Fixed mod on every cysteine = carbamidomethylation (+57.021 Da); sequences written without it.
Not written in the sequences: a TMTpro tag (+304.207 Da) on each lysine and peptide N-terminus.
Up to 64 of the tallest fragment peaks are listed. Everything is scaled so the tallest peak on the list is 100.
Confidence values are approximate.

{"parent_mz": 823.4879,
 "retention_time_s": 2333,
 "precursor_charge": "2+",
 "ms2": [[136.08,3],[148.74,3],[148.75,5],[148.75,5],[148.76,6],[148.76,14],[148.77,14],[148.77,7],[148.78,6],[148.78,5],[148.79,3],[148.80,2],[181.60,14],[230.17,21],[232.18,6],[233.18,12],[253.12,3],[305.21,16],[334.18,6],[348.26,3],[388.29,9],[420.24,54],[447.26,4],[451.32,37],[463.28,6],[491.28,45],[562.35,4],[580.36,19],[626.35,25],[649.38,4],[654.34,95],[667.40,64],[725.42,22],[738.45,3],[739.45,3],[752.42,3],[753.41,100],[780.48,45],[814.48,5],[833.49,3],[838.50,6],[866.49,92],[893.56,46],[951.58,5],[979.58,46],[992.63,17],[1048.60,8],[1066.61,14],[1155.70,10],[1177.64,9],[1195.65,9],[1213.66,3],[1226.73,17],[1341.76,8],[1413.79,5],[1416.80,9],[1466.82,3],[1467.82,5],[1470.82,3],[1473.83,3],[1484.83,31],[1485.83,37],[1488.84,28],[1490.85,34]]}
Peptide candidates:
1. DAYVLLSEK (confidence 0.99)
PTMs: only the fixed ones | Formula: C63[13C]14H126N12[15N]4O22 | Monoisotopic mass: 1644.9584 Da | Mass error: +1.7 ppm | Intensity explained: 72% | Cleavages seen: 8 of 8 | Organism: Mus musculus | Cleavage: one end was not made by the enzyme
Ion assignments:
- 136.08: imm(Y)
- 305.21: intact tag
- 334.18: internal AYV
- 420.24: b1
- 447.26: internal AYVL
- 451.32: y1
- 463.28: a2
- 491.28: b2
- 562.35: y2-H2O
- 580.36: y2
- 626.35: a3
- 649.38: y3-H2O
- 654.34: b3
- 667.40: y3
- 725.42: a4
- 753.41: b4
- 780.48: y4
- 814.48: precursor-H2O^2
- 838.50: a5
- 866.49: b5
- 893.56: y5
- 951.58: a6
- 979.58: b6
- 992.63: y6
- 1048.60: b7-H2O
- 1066.61: b7
- 1155.70: y7
- 1177.64: b8-H2O
- 1195.65: b8
- 1226.73: y8

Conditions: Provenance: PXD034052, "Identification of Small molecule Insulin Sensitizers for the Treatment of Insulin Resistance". Organism of origin: Mus musculus. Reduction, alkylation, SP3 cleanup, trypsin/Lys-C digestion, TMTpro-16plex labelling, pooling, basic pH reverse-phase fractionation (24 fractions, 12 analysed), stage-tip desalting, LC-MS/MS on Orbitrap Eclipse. Recorded for this sample: multiplex: pooled TMTpro-16plex channels of mixed experimental conditions. Digestion of the proteins employed trypsin. Measured on Orbitrap Eclipse (HCD).